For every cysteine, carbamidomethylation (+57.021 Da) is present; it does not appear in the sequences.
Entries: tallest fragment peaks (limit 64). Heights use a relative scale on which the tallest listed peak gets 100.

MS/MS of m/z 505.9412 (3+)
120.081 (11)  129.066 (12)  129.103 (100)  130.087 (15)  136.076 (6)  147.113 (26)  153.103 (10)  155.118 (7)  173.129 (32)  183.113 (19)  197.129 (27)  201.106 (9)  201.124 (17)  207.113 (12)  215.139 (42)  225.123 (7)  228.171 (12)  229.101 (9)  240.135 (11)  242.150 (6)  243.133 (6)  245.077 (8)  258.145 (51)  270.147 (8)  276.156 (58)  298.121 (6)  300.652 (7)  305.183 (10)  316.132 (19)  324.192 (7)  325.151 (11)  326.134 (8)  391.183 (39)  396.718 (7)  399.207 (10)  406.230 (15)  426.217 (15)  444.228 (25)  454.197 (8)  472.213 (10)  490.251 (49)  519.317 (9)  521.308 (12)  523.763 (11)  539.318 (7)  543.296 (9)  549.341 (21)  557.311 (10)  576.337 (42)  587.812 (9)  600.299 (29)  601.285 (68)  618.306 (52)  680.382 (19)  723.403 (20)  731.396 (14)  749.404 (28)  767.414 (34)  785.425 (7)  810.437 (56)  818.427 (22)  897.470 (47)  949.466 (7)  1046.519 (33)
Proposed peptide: EIVKPMSIQVDEK [0.99]
Mods: none | Molecular formula: C66H114N16O22S | Calculated mass: 1514.8014 Da | Error: +0.2 ppm | Matched intensity: 62% | Neutral mass: 1514.802 Da
Annotation: 129.103 (y1-18), 601.285 (y5-17), 276.156 (y2), 618.306 (y5), 258.145 (y2-18), 490.251 (y4), 215.139 (a2), 391.183 (y3), 767.414 (b7-18), 1046.519 (y9), 600.299 (y5-18), 147.113 (y1), 444.228 (int. KPMS), 818.427 (y7), 549.341 (b5-18), 316.132 (int. PMS), 680.382 (b6-18), 130.087 (y1-17), 731.396 (y6), 228.171 (int. VK), 523.763 (y9(2+)), 229.101 (int. PM), 587.812 (y10(2+)), 201.106 (int. PM-28), 245.077 (int. DE), 324.192 (b3-18), 225.123 (b2-18), 785.425 (b7), 949.466 (y8), 300.652 (y5-18(2+)), 242.150 (int. IQ), 298.121 (int. PMS-18), 243.133 (b2)
Probable co-eluting peptide: LSSFGLTSAK [z=2] - 201.124 (b2), 305.183 (y3), 406.230 (y4), 519.317 (y5), 576.337 (y6), 723.403 (y7), 810.437 (y8), 897.470 (y9)

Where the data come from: The sample derives from Segatella baroniae B14. Recorded for this sample: strain: B14; material: cells; medium: M2-B. Protein cleavage by trypsin. Spectra from Q Exactive HF, fragmentation method HCD.